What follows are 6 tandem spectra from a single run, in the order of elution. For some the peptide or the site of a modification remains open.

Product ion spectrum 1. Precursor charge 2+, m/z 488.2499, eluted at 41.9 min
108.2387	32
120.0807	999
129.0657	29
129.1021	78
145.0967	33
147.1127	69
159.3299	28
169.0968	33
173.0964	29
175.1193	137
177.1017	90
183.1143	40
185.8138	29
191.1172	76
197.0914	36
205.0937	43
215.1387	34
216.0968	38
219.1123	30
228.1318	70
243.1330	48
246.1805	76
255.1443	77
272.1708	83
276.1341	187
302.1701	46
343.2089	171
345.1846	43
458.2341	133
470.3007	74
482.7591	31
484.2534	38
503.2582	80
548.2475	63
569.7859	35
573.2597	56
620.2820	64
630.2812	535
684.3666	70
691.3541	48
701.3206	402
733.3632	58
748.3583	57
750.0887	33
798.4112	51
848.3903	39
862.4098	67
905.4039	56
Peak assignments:
y_1	175.1193
y_2	272.1708
y_4	548.2475
y_6	748.3583
y_7	862.4098
b_2	228.1318
y_2-NH3	255.1443
y_4-CH4SO	484.2534
y_6-CH4SO	684.3666
y_7-CH4SO	798.4112
Peptide matches:
1. INSIM(ox)EPR (confidence 0.90)
Cleavages seen: 5 of 7

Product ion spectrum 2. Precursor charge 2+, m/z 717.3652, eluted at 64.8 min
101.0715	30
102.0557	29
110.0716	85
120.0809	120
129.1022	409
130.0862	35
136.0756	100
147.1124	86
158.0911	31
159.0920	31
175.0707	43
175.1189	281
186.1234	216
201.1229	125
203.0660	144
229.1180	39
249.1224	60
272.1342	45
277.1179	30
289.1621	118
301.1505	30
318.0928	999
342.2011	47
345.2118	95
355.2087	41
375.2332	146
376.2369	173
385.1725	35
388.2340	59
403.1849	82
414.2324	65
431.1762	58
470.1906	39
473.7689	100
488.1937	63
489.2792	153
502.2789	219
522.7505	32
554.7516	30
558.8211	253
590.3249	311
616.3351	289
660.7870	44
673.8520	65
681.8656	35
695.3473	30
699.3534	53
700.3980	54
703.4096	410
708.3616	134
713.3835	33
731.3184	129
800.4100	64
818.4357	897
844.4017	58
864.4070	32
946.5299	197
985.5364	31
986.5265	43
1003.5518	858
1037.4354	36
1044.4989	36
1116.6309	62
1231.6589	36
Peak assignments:
y_1	175.1189
y_2	289.1621
y_3	388.2340
y_4	489.2792
y_5	590.3249
y_6	703.4096
y_7	818.4357
y_8	946.5299
y_8²⁺	473.7689
y_9	1003.5518
y_9²⁺	502.2789
y_10	1116.6309
y_10²⁺	558.8211
y_11	1231.6589
y_11²⁺	616.3351
y_12²⁺	673.8520
b_2	203.0660
b_3	318.0928
b_4	431.1762
b_5	488.1937
b_7	731.3184
b_8	844.4017
y_1-NH3	158.0911
y_2-NH3	272.1342
y_9-H2O	985.5364
y_9-NH3	986.5265
b_5-H2O	470.1906
a_2	175.0707
a_4	403.1849
precursor-H2O²⁺	708.3616
internal GK	186.1234
internal TV	201.1229
internal DL	229.1180
internal GKD	301.1505
internal DLGK	414.2324
Peptide matches:
1. SDDLGKDLTTVNR (confidence 0.99)
Cleavages seen: 12 of 12

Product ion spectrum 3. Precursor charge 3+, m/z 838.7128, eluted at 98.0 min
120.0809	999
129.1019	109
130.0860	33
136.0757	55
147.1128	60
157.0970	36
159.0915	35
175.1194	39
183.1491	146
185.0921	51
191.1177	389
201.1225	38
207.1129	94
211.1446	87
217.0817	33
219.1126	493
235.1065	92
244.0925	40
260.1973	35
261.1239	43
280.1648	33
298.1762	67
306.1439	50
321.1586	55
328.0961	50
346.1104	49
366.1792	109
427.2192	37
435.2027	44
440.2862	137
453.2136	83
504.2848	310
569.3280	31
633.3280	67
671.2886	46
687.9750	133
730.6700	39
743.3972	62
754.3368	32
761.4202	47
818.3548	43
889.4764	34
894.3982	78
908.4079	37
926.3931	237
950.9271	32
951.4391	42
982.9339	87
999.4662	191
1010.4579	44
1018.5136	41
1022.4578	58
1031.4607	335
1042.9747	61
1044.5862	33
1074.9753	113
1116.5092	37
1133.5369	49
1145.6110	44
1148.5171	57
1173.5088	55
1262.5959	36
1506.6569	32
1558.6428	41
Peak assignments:
y_1	147.1128
y_2	260.1973
y_4	504.2848
y_5	633.3280
y_6	761.4202
y_7	889.4764
y_8	1018.5136
y_9	1133.5369
y_10	1262.5959
y_12	1506.6569
y_13²⁺	818.3548
y_15²⁺	926.3931
y_16²⁺	982.9339
y_17²⁺	1031.4607
y_18²⁺	1074.9753
y_19²⁺	1148.5171
b_2	219.1126
b_3	366.1792
b_4	453.2136
y_1-H2O	129.1019
y_1-NH3	130.0860
y_4-CH4SO	440.2862
y_5-CH4SO	569.3280
y_9-NH3	1116.5092
y_15-CH4SO²⁺	894.3982
y_17-CH4SO²⁺	999.4662
y_17-H2O²⁺	1022.4578
y_18-CH4SO²⁺	1042.9747
b_4-H2O	435.2027
a_2	191.1177
internal SP-CO	157.0970
internal PL-CO	183.1491
internal SP	185.0921
internal LS	201.1225
internal FS-CO	207.1129
internal PL	211.1446
internal SE	217.0817
internal FS	235.1065
internal M(ox)L	261.1239
internal SPL-H2O	280.1648
internal SPL	298.1762
internal AFS	306.1439
internal PLSE	427.2192
internal PLSEED	671.2886
F immonium	120.0809
Peptide matches:
1. FAFSPLSEEDEEDEQKEPM(ox)LK (confidence 0.99)
Cleavages seen: 16 of 20

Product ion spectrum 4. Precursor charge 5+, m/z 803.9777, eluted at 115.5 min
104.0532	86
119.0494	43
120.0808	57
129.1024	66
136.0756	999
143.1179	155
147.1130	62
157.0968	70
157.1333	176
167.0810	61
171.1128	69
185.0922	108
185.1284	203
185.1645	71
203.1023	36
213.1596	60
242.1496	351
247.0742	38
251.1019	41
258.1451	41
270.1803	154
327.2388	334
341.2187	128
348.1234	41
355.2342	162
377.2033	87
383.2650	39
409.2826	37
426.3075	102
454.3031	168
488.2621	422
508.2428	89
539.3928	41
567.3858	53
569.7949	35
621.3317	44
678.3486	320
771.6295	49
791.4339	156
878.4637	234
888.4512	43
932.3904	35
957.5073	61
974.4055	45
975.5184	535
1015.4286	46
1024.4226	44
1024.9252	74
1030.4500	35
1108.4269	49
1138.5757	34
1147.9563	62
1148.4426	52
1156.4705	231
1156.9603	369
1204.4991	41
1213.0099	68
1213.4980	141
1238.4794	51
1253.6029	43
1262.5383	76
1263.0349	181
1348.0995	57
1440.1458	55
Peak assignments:
y_1	147.1130
y_3	377.2033
y_4	508.2428
y_5	621.3317
y_6	678.3486
y_7	791.4339
y_8	878.4637
y_9	975.5184
y_9²⁺	488.2621
y_10	1138.5757
y_10²⁺	569.7949
y_11	1253.6029
b_2	185.1284
b_3	242.1496
b_4	355.2342
b_5	454.3031
b_6	567.3858
y_1-H2O	129.1024
y_2-H2O	258.1451
y_9-H2O	957.5073
a_2	157.1333
a_4	327.2388
a_5	426.3075
a_6	539.3928
internal GI-CO	143.1179
internal PS-CO	157.0968
internal PS-H2O	167.0810
internal GI	171.1128
internal PS	185.0922
internal IV-CO	185.1645
internal TT	203.1023
internal IV	213.1596
internal MD	247.0742
internal YS	251.1019
internal GIV	270.1803
internal AGIV	341.2187
internal TMD	348.1234
internal GIVL	383.2650
M immonium	104.0532
Y immonium	136.0756
Peptide matches:
1. LAGIVLPNDGHC(cam)HIGTDNHYSASTTMDYPSLGLMTEK (confidence 0.90)
Cleavages seen: 15 of 36

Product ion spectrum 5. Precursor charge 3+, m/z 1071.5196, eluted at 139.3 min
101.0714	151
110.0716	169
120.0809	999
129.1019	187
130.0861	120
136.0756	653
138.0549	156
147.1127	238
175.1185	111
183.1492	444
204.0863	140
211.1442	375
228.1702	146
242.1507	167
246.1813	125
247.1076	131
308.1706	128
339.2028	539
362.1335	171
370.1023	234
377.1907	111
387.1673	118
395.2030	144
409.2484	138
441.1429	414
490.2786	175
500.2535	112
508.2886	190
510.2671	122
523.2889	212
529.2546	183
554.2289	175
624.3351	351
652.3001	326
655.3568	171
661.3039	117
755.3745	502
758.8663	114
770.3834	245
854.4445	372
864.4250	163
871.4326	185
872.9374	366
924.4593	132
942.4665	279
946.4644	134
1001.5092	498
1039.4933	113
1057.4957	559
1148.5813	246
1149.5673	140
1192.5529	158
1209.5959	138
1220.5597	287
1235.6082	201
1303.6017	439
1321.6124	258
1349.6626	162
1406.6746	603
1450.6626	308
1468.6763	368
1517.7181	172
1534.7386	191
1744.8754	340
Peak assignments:
y_1	147.1127
y_2	246.1813
y_3	409.2484
y_4	523.2889
y_5	624.3351
y_6	755.3745
y_7	854.4445
y_8	1001.5092
y_9	1148.5813
y_10	1235.6082
y_11	1349.6626
y_12	1406.6746
y_13	1534.7386
y_15	1744.8754
y_15²⁺	872.9374
y_16²⁺	946.4644
b_3	308.1706
b_4	395.2030
b_5	508.2886
b_6	655.3568
b_7	770.3834
b_8	871.4326
b_9	942.4665
b_10	1057.4957
b_10²⁺	529.2546
b_11	1220.5597
b_12	1321.6124
b_12²⁺	661.3039
b_13	1468.6763
y_1-H2O	129.1019
y_1-NH3	130.0861
y_2-H2O	228.1702
y_13-NH3	1517.7181
y_13-H2O²⁺	758.8663
y_15-NH3²⁺	864.4250
b_4-H2O	377.1907
b_5-H2O	490.2786
b_9-H2O	924.4593
b_10-H2O	1039.4933
b_12-H2O	1303.6017
b_12-H2O²⁺	652.3001
b_13-H2O	1450.6626
internal PL-CO	183.1492
internal PL	211.1442
internal LQ	242.1507
internal PLQ	339.2028
internal PLQGN	510.2671
Q immonium	101.0714
H immonium	110.0716
F immonium	120.0809
Y immonium	136.0756
Peptide matches:
1. LGHSIFDTADYTFPLQGNSFFVMTNYVK (confidence 0.99)
Cleavages seen: 24 of 27

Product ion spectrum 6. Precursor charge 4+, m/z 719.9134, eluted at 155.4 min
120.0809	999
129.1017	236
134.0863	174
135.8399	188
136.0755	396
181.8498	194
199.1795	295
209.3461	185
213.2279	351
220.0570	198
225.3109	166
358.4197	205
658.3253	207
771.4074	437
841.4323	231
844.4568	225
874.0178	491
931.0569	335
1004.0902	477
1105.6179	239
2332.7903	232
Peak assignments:
y_14²⁺	874.0178
y_16²⁺	1004.0902
b_6	658.3253
b_7	771.4074
y_1-H2O	129.1017
F immonium	120.0809
Y immonium	136.0755
Peptide matches:
1. VC(cam)LDVAIVFIIYDEVVKLLNKVWK (confidence 0.60)

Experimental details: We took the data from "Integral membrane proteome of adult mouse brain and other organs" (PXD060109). The sample derives from Mus musculus. Sample conditions: genotype: wild type; material: spleen; extract: integral membrane fraction (carbonate-extracted); time: adult. Cleaved with trypsin.